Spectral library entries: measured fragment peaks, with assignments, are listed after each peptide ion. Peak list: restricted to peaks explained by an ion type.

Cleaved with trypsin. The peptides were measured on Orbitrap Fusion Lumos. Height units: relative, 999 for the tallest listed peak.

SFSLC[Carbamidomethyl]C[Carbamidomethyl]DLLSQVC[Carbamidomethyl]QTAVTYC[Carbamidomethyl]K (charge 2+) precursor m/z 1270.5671
{"mz": 133.043, "int": 383} "immonium C(cam)"
{"mz": 147.113, "int": 190} "y1"
{"mz": 207.112, "int": 314} "a2"
{"mz": 235.107, "int": 296} "b2"
{"mz": 304.129, "int": 483} "b3-18"
{"mz": 307.142, "int": 718} "y2"
{"mz": 322.138, "int": 342} "b3"
{"mz": 389.149, "int": 202} "internal C[Carbamidomethyl]DL"
{"mz": 436.095, "int": 886} "internal C[Carbamidomethyl]C[Carbamidomethyl]D"
{"mz": 470.206, "int": 416} "y3"
{"mz": 549.180, "int": 499} "internal LC[Carbamidomethyl]C[Carbamidomethyl]D"
{"mz": 571.253, "int": 999} "y4"
{"mz": 577.248, "int": 184} "b5-18"
{"mz": 670.322, "int": 659} "y5"
{"mz": 741.358, "int": 561} "y6"
{"mz": 842.404, "int": 331} "y7"
{"mz": 1130.486, "int": 314} "y9"
{"mz": 1229.568, "int": 190} "y10"
{"mz": 1444.647, "int": 448} "y12"
Certainty: firm, 99%